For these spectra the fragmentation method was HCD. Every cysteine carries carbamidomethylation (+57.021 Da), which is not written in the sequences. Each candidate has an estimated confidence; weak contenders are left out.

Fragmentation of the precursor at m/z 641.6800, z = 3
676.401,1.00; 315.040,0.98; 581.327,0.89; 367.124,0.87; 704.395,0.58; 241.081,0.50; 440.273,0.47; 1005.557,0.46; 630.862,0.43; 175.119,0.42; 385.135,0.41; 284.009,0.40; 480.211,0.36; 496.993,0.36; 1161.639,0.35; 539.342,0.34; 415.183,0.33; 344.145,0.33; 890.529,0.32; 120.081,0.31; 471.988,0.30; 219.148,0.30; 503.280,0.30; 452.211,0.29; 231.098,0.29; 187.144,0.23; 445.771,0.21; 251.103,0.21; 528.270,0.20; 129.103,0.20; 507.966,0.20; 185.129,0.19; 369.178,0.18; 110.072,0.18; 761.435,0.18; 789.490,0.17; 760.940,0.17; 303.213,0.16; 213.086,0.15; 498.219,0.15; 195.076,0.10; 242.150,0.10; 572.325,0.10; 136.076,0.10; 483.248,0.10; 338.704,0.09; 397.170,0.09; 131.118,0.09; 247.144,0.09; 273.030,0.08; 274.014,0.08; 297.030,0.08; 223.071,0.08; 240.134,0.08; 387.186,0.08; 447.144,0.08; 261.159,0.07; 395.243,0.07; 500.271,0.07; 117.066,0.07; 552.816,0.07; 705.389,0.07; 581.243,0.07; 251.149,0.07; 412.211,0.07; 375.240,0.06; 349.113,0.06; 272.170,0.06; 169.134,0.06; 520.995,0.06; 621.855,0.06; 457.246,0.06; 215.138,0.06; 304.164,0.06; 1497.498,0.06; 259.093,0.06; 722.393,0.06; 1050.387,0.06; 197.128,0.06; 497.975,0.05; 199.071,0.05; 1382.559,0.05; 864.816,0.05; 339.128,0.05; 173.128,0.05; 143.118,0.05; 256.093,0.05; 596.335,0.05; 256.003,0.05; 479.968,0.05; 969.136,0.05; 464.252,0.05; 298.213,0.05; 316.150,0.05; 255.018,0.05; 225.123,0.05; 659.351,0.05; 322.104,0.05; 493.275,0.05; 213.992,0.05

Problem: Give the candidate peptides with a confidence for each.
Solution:
1) EEGSLFVGVDTIHVHKR, 90%

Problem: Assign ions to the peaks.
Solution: 110.072 immonium H | 120.081 immonium F | 175.119 y1 | 187.144 internal TI-CO | 197.128 internal TI-H2O | 215.138 internal TI | 219.148 internal FV-CO | 231.098 a2 | 241.081 b2-H2O | 247.144 internal FV | 251.149 internal IH | 259.093 b2 | 261.159 internal LF | 303.213 y2 | 304.164 internal FVG | 316.150 internal VDT | 338.704 y5^2+ | 385.135 b4-H2O | 387.186 internal EGSL | 395.243 y6^2+ | 440.273 y3 | 445.771 y7^2+ | 498.219 b5-H2O | 503.280 y8^2+ | 539.342 y4 | 552.816 y9^2+ | 572.325 y10-H2O^2+ | 581.327 y10^2+ | 621.855 y11-H2O^2+ | 630.862 y11^2+ | 676.401 y5 | 704.395 y12^2+ | 760.940 y13^2+ | 789.490 y6 | 890.529 y7 | 1005.557 y8 | 1161.639 y10

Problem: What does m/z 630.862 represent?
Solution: It is y11^2+ at m/z 630.862: the last 11 residues (VGVDTIHVHKR), charge 2+.

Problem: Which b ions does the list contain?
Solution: b2.